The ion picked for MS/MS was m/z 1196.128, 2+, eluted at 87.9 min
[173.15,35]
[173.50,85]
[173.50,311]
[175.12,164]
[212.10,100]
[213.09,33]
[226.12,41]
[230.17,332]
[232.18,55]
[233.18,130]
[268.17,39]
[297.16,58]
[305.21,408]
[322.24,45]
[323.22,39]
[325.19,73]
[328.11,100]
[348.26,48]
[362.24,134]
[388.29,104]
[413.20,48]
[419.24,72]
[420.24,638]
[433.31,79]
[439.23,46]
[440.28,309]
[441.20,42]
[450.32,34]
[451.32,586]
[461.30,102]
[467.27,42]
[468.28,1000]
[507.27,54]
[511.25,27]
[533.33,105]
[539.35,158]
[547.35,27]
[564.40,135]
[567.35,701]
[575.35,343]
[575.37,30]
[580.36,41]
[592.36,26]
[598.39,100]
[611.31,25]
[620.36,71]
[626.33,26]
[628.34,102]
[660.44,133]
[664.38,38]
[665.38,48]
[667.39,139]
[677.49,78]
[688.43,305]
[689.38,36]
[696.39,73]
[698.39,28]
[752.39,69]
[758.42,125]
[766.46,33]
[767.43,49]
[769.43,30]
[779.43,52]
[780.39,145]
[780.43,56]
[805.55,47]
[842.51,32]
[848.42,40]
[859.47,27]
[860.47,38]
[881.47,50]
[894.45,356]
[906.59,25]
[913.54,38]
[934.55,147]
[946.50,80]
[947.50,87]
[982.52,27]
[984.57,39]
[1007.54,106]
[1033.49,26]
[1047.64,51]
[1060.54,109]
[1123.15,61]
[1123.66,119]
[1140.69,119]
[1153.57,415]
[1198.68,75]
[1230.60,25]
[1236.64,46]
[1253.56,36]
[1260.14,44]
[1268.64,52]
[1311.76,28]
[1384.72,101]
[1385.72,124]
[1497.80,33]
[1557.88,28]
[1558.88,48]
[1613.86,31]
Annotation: y1 (451.32); y2 (598.39); y3 (758.42); y4 (859.47); y5 (946.50); y6 (1060.54); y9 (1384.72); y10 (1497.80); b1 (468.28); b2 (567.35); b4 (779.43); b5 (894.45); b6 (1007.54); y1-18 (433.31); a1 (440.28); a2 (539.35); IPN internal (325.19); PDD internal (328.11); PNIN internal (439.23); PDDI internal (441.20); cleaved tag (305.21); y5 M+1 (947.50); y9 M+1 (1385.72)
Matches: {"(tmtpro)-YVPDDIPNINSTC(cam)FK(tmtpro)": "99%"}
Mods: a TMTpro tag on the N-terminus, carbamidomethylation on C13 and a TMTpro tag on K15 | Theoretical neutral mass: 2390.2437 Da | Matched intensity: 42% | Bonds covered: 11 of 14 | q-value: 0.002

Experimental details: The sample analysed here came from Rattus norvegicus. The protease here was trypsin. Instrument and fragmentation method: Orbitrap Fusion, HCD.